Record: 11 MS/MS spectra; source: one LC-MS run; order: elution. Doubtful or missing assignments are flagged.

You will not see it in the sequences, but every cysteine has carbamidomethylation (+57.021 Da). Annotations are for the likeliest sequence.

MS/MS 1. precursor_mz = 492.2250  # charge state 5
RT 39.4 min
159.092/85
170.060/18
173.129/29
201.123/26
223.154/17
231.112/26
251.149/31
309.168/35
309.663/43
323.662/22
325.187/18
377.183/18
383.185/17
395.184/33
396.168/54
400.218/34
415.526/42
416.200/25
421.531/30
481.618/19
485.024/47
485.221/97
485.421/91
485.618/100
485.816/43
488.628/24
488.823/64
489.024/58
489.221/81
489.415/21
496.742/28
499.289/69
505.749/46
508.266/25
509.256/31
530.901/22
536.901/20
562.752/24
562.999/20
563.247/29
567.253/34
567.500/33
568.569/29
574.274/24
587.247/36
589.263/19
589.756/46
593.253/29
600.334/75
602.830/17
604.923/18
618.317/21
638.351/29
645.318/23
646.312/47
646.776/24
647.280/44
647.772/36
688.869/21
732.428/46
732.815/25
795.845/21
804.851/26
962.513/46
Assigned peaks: y4 at 400.218 | y5 at 499.289 | y6 at 600.334 | y10++ at 505.749 | y11++ at 574.274 | y11+++ at 383.185 | y12+++ at 421.531 | y14++ at 732.815 | y16++ at 804.851 | y16+++ at 536.901 | y10-H2O++ at 496.742 | y16-H2O++ at 795.845 | b3-H2O at 395.184 | b3-NH3 at 396.168 | b4-H2O at 508.266 | b4-NH3 at 509.256 | b5-H2O at 645.318 | b5-NH3 at 646.312 | b5-NH3++ at 323.662 | b6-H2O++ at 416.200 | b10-H2O++ at 589.263 | b10-NH3++ at 589.756 | b11-H2O++ at 646.776 | b11-NH3++ at 647.280 | precursor-H2O^5 at 488.628 | precursor-NH3^5 at 488.823 | TV-CO internal at 173.129 | TV internal at 201.123 | HL-CO internal at 223.154 | HL internal at 251.149 | imm W at 159.092 | precursor-NH3^5 13C at 489.024 | precursor-NH3^5 13C2 at 489.221
Best hit: QFHLHWGSSDDHGSEHTVD[Dehydrated]GVK [outside chance]

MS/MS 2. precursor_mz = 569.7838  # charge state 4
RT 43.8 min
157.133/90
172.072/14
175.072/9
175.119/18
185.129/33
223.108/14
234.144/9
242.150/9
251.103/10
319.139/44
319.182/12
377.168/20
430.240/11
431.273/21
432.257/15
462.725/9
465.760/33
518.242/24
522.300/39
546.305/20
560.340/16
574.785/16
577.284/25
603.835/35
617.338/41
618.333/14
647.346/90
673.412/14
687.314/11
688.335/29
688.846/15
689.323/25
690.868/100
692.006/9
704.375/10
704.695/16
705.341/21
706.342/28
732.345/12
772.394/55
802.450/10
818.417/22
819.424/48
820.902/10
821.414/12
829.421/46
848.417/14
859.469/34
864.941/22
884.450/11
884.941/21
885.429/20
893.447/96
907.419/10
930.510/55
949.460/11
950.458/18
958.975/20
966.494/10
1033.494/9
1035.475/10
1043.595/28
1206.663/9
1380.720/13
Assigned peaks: y1 at 175.119 | y3 at 431.273 | y4 at 546.305 | y5 at 617.338 | y6 at 859.469 | y6++ at 430.240 | y7 at 930.510 | y7++ at 465.760 | y8 at 1043.595 | y8++ at 522.300 | y9 at 1206.663 | y9++ at 603.835 | y10++ at 647.346 | y11 at 1380.720 | y11++ at 690.868 | y12++ at 772.394 | y13++ at 829.421 | y14++ at 864.941 | y15++ at 893.447 | y16++ at 958.975 | b2 at 185.129 | b8 at 732.345 | y15-H2O++ at 884.450 | y15-NH3++ at 884.941 | y16-NH3++ at 950.458 | b15-H2O++ at 820.902 | a2 at 157.133 | SS internal at 175.072 | YS-CO internal at 223.108 | YS internal at 251.103
Best hit: ALSSMGANYSSYLAK[GG]ADQKR via the M+1 peak [secure]

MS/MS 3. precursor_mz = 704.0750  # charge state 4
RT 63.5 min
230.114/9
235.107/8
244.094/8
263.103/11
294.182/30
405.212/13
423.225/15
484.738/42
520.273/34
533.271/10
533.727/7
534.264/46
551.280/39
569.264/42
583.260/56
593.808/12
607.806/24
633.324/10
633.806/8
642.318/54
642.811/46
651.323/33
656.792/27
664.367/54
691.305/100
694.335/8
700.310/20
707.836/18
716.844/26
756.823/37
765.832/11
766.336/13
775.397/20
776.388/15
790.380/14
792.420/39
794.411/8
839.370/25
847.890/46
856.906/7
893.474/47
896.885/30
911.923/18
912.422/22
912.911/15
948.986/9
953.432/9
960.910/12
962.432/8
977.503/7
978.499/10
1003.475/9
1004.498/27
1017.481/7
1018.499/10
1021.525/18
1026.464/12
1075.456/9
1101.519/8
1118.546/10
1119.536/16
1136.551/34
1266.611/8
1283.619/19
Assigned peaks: y2 at 294.182 | y3 at 423.225 | y4 at 551.280 | y5 at 664.367 | y6 at 792.420 | y7 at 893.474 | y8 at 1021.525 | y9 at 1136.551 | y10 at 1283.619 | y10++ at 642.318 | y11++ at 707.836 | b10++ at 533.727 | b11++ at 583.260 | b12++ at 656.792 | b13++ at 700.310 | b14++ at 765.832 | b15++ at 839.370 | b16++ at 896.885 | b17++ at 960.910 | b19++ at 1075.456 | y3-H2O at 405.212 | y4-H2O at 533.271 | y4-NH3 at 534.264 | y6-NH3 at 775.397 | y8-NH3 at 1004.498 | y9-H2O at 1118.546 | y9-NH3 at 1119.536 | y10-NH3 at 1266.611 | y10-H2O++ at 633.324 | y10-NH3++ at 633.806 | b10-H3PO4++ at 484.738 | b12-H3PO4++ at 607.806 | b13-H3PO4++ at 651.323 | b13-H2O++ at 691.305 | b14-H3PO4++ at 716.844 | b14-H2O++ at 756.823 | b15-H3PO4++ at 790.380 | b16-H3PO4++ at 847.890 | b17-H3PO4++ at 911.923 | b18-H3PO4++ at 962.432 | b19-H3PO4++ at 1026.464 | QT internal at 230.114 | FS internal at 235.107 | DQ internal at 244.094 | FD internal at 263.103 | b14++ 13C at 766.336 | b17-H3PO4++ 13C at 912.422
Best hit: RRAGAEGS[Phospho]SNVFSMFDQTQIQEFK [uncertain] or RRAGAEGSS[Phospho]NVFSMFDQTQIQEFK [uncertain]
The doubt is over which residue is modified.

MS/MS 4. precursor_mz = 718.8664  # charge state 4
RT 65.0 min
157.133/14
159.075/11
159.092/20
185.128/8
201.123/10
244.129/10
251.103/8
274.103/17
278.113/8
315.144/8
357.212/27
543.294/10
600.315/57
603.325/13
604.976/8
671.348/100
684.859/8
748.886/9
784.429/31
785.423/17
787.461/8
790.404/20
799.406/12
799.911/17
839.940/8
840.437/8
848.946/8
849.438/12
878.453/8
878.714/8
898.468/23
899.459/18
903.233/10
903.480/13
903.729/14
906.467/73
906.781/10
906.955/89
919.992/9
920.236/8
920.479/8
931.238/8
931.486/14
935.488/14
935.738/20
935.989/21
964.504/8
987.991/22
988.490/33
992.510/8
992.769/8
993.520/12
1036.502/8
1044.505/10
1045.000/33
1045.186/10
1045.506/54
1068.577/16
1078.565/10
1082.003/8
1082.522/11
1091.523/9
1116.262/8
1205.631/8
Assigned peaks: y2 at 244.129 | y3 at 357.212 | y4 at 543.294 | y5 at 600.315 | y6 at 671.348 | y7 at 784.429 | y8 at 898.468 | b10 at 1068.577 | b11 at 1205.631 | b11++ at 603.325 | b12++ at 684.859 | b14++ at 748.886 | b15++ at 799.406 | b16++ at 848.946 | b17++ at 906.467 | b18++ at 987.991 | b19++ at 1045.000 | y9-NH3 at 1044.505 | b15-H2O++ at 790.404 | b16-H2O++ at 839.940 | b16-NH3++ at 840.437 | b19-NH3++ at 1036.502 | IA-CO internal at 157.133 | GT internal at 159.075 | IA internal at 185.128 | SL internal at 201.123 | YN internal at 278.113 | AGW internal at 315.144 | imm W at 159.092 | b15++ 13C at 799.911 | b18++ 13C at 988.490 | b19++ 13C at 1045.506
Best hit: GKVEAHFSLVHYAGTVDYNIAGWLD[Dehydrated]K [probable]

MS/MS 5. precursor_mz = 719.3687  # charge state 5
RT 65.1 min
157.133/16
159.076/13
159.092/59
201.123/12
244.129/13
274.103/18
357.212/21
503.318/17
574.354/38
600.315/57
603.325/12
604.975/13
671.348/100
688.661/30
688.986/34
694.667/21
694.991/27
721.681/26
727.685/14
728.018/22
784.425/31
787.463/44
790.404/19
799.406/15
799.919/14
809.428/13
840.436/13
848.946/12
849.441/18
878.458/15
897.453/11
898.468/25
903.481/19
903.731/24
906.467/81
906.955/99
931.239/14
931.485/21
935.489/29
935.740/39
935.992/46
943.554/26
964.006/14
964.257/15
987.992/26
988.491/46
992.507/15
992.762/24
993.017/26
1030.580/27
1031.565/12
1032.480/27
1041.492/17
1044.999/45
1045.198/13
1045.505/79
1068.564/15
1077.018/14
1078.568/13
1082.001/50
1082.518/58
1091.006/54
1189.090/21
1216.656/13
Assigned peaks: y5 at 503.318 | y6 at 574.354 | y8 at 787.463 | y10 at 943.554 | y11 at 1030.580 | y12 at 1216.656 | b20++ at 1041.492 | b20+++ at 694.667 | b21++ at 1091.006 | b21+++ at 727.685 | b23++ at 1189.090 | y12-NH3++ at 600.315 | b20-H2O++ at 1032.480 | b21-H2O++ at 1082.001 | SGV internal at 244.129 | GVSL internal at 357.212 | imm W at 159.092 | b21+++ 13C at 728.018
Best hit: LGVHALSCHGWVLGEHGD[Dehydrated]SSVPVWSGVNVAGVSLK [outside chance] or LGVHALS[Dehydrated]CHGWVLGEHGDSSVPVWSGVNVAGVSLK [outside chance] or LGVHALSCHGWVLGEHGDS[Dehydrated]SVPVWSGVNVAGVSLK [outside chance] or LGVHALSCHGWVLGEHGDSS[Dehydrated]VPVWSGVNVAGVSLK [outside chance]
The doubt is over which residue is modified.

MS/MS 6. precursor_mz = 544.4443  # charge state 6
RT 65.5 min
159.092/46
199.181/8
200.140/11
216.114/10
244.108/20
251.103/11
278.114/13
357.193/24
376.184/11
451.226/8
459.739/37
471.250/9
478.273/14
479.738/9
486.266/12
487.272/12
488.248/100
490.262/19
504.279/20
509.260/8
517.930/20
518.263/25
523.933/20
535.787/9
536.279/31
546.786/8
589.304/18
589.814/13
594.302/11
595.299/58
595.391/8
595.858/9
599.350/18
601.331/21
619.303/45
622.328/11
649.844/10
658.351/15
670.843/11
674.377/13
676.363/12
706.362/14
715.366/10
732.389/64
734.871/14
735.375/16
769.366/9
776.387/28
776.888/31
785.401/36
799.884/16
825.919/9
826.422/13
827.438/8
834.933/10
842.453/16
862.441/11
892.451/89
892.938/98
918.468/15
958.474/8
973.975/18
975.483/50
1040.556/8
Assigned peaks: y3 at 504.279 | y4 at 619.303 | y5 at 732.389 | y6 at 918.468 | y6++ at 459.739 | y7 at 975.483 | y7++ at 488.248 | y9++ at 601.331 | y10++ at 658.351 | b6 at 594.302 | b9++ at 471.250 | b10 at 1040.556 | b11++ at 589.304 | b12++ at 670.843 | b13++ at 706.362 | b14++ at 734.871 | b15++ at 785.401 | b15+++ at 523.933 | b16++ at 834.933 | b17++ at 892.451 | b17+++ at 595.299 | b18++ at 973.975 | y3-H2O at 486.266 | y5-NH3 at 715.366 | y6-NH3++ at 451.226 | y7-NH3 at 958.474 | y7-NH3++ at 479.738 | y8-H2O++ at 535.787 | y8-NH3++ at 536.279 | y10-NH3++ at 649.844 | b15-H2O++ at 776.387 | b15-NH3++ at 776.888 | b16-H2O++ at 825.919 | b16-NH3++ at 826.422 | KA internal at 200.140 | GW-CO internal at 216.114 | GW internal at 244.108 | YN internal at 278.114 | IGW internal at 357.193 | imm W at 159.092 | b14++ 13C at 735.375
Best hit: GKAEAHFSLVHYAGTVDYNIIGWLDK[GG]N[Deamidated]K [uncertain]

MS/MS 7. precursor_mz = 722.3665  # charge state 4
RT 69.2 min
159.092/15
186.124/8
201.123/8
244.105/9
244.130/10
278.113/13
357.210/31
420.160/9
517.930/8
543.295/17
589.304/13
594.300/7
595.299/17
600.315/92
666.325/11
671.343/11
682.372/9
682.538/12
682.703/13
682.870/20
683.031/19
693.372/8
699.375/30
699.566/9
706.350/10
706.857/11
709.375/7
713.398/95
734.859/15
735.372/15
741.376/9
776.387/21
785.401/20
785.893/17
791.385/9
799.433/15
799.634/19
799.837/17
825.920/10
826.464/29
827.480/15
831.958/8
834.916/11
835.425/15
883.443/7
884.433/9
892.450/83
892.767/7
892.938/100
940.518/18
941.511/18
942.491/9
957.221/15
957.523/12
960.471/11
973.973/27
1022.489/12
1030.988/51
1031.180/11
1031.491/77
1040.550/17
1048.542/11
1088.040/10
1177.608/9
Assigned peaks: y2 at 244.130 | y3 at 357.210 | y4 at 543.295 | y5 at 600.315 | y6 at 713.398 | y8 at 940.518 | b2 at 186.124 | b6 at 594.300 | b7 at 741.376 | b10 at 1040.550 | b11 at 1177.608 | b11++ at 589.304 | b13++ at 706.350 | b14++ at 734.859 | b15++ at 785.401 | b16++ at 834.916 | b17++ at 892.450 | b17+++ at 595.299 | b18++ at 973.973 | b19++ at 1030.988 | b15-H2O++ at 776.387 | b16-H2O++ at 825.920 | b17-H2O++ at 883.443 | b19-NH3++ at 1022.489 | SL internal at 201.123 | YN internal at 278.113 | imm W at 159.092 | b13++ 13C at 706.857 | b19++ 13C at 1031.491
Best hit: GKAEAHFSLVHYAGTVDYNIIGWLD[Dehydrated]K [probable]

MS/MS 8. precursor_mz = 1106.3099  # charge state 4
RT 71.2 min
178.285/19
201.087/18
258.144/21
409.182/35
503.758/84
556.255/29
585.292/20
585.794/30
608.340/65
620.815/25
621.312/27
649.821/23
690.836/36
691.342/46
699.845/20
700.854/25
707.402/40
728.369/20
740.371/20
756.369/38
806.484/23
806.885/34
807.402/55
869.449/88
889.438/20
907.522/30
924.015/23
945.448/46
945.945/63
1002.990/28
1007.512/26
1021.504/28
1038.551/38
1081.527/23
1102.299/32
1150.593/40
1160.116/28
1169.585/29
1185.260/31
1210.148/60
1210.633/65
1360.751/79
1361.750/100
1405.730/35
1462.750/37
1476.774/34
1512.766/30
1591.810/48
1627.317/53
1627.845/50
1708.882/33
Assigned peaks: y5 at 608.340 | y6 at 707.402 | y7 at 806.484 | y8 at 907.522 | y10 at 1150.593 | y12 at 1360.751 | y16++ at 924.015 | y21++ at 1210.148 | y25++ at 1462.750 | b2 at 201.087 | b4 at 409.182 | b5 at 556.255 | b7 at 756.369 | b8 at 869.449 | b9++ at 503.758 | b10 at 1169.585 | b10++ at 585.292 | b11++ at 620.815 | b13++ at 699.845 | b15++ at 806.885 | b17++ at 945.448 | y2-NH3 at 258.144 | b13-H2O++ at 690.836 | b14-H2O++ at 740.371 | b29-H2O++ at 1627.317 | a7 at 728.369 | b10++ 13C at 585.794 | b11++ 13C at 621.312 | b13-H2O++ 13C at 691.342 | b17++ 13C at 945.945 | y12 13C at 1361.750
Best hit: AEAHFSLIHYAGTVDYNITGWLDKN[Deamidated]KDPLNETVVGLYQK via the M+1 peak [favoured] or AEAHFSLIHYAGTVDYN[Deamidated]ITGWLDKNKDPLNETVVGLYQK via the M+1 peak [outside chance] or AEAHFSLIHYAGTVDYNITGWLDKNKDPLN[Deamidated]ETVVGLYQK via the M+1 peak [outside chance]

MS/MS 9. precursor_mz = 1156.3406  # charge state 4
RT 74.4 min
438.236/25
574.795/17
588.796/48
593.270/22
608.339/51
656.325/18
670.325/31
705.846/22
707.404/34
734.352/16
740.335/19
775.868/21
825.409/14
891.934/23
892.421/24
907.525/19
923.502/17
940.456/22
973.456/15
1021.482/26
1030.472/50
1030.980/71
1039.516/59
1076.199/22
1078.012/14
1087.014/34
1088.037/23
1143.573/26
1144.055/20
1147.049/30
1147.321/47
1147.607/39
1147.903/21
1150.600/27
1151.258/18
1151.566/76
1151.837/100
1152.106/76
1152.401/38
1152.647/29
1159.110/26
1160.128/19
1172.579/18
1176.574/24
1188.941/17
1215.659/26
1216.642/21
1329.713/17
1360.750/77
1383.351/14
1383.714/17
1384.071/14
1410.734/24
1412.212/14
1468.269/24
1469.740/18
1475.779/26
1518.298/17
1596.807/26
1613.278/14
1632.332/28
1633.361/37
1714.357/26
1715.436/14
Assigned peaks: y3 at 438.236 | y5 at 608.339 | y6 at 707.404 | y8 at 907.525 | y10 at 1150.600 | y12 at 1360.750 | y13 at 1475.779 | y27-H2O++ at 1632.332 | precursor-H2O++++ at 1151.566 | precursor-NH3++++ at 1151.837
Best hit: QEAHFSLVHYAGTVDYNIMGWLEKNK[GG]DPLNETVVGLYQK via the M+1 peak [outside chance] or QEAHFSLVHYAGTVDYNIMGWLEK[GG]NKDPLNETVVGLYQK via the M+1 peak [outside chance]
The doubt is over which residue is modified.

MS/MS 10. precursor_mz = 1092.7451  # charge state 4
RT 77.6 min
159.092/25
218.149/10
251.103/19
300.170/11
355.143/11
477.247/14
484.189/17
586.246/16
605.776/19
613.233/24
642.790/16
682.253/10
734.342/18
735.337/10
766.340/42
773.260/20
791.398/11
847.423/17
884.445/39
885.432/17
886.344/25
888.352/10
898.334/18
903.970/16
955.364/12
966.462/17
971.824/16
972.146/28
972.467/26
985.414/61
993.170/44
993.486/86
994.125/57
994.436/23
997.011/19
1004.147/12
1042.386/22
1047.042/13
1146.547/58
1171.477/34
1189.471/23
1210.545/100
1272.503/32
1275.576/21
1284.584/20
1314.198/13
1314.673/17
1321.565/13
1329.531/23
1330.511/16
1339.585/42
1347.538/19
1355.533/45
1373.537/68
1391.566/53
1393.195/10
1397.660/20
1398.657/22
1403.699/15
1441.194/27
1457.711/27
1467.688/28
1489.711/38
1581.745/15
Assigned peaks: y2 at 218.149 | y4 at 477.247 | y7 at 766.340 | y9 at 966.462 | y11 at 1210.545 | y11++ at 605.776 | y12 at 1339.585 | y13 at 1467.688 | y13++ at 734.342 | y15++ at 847.423 | y16++ at 903.970 | y17++ at 997.011 | b6 at 898.334 | b7 at 955.364 | b8 at 1042.386 | b9 at 1189.471 | b11 at 1391.566 | y11-CH4SO at 1146.547 | y12-H2O at 1321.565 | y27-NH3++ at 1581.745 | b10-H2O at 1272.503 | b11-H2O at 1373.537 | a2 at 251.103 | PPC internal at 355.143 | PPCE internal at 484.189 | PPCEE internal at 613.233 | PPCEEC internal at 773.260 | imm W at 159.092
Best hit: DYW[Dioxidation]TYHGSFTTPPCEECIVWLLLKEPM[Oxidation]TVSSDQMAK [outside chance] or DYW[Dioxidation]TYHGSFTTPPCEECIVWLLLKEP[Oxidation]MTVSSDQMAK [outside chance]
The doubt is over which residue is modified.

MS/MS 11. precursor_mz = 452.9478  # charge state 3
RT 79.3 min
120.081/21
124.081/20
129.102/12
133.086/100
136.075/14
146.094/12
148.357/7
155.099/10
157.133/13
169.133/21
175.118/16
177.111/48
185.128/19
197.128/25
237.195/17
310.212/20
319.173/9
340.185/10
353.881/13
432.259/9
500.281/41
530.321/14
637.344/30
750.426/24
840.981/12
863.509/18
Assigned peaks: y1 at 175.118 | y4 at 500.281 | y5 at 637.344 | y5++ at 319.173 | y6 at 750.426 | y7 at 863.509 | y7++ at 432.259 | y9++ at 530.321 | y9+++ at 353.881 | b2 at 185.128 | a2 at 157.133 | IPV internal at 310.212
Best hit: LAIPVIIHPIDR [probable]

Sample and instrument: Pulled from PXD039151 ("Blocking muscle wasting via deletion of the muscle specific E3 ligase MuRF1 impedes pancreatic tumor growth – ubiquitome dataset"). The sample comes from Mus musculus. Sample conditions: material: tibialis anterior muscle (pooled); extract: diGly (K-ε-GG) ubiquitin remnant peptide enrichment. Peptides were produced with trypsin as the protease. Spectra were recorded on Orbitrap Fusion Lumos using HCD fragmentation.